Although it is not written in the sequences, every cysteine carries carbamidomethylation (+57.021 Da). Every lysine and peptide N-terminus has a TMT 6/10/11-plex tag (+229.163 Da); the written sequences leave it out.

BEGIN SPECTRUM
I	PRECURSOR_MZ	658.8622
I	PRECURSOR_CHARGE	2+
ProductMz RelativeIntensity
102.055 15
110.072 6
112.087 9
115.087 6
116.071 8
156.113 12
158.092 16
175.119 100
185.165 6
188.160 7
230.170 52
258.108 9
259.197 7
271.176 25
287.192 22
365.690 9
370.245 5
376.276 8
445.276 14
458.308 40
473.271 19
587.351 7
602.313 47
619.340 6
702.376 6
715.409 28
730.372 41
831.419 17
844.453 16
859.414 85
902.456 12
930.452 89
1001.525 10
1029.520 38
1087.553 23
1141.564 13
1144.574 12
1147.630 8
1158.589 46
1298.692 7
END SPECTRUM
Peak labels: Imm-E at 102.055; Imm-R-17 at 112.087; y1-17 at 158.092; y1 at 175.119; cleaved tag at 230.170; internal-EQ at 258.108; a1 at 259.197; y2-17 at 271.176; b1 at 287.192; y3-17 at 370.245; a2 at 445.276; y4 at 458.308; b2 at 473.271; y5 at 587.351; b3 at 602.313; a4 at 702.376; y6 at 715.409; b4 at 730.372; a5 at 831.419; y7 at 844.453; b5 at 859.414; a6 at 902.456; b6 at 930.452; a7 at 1001.525; b7 at 1029.520
Candidates, best first: {"GWEQEAVLR": 0.99}
Mods: only the fixed ones; Chemical formula: C56[13C]4H94N15[15N]O17; Calculated mass: 1315.7087 Da; Mass error: +0.8 ppm; Backbone bonds with an ion: 8 of 8; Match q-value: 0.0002; Protein's organism: Staphylococcus aureus; Precursor neutral mass: 1315.710 Da; Residues the ladder does not order: none

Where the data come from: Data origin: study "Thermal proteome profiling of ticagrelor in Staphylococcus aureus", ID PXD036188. The sample was sourced from Staphylococcus aureus. Conditions of this sample: tmt mix: ticagrelor doses and temperatures (2D thermal proteome profiling). The digesting enzyme was trypsin. Tandem mass spectra were obtained on Q Exactive.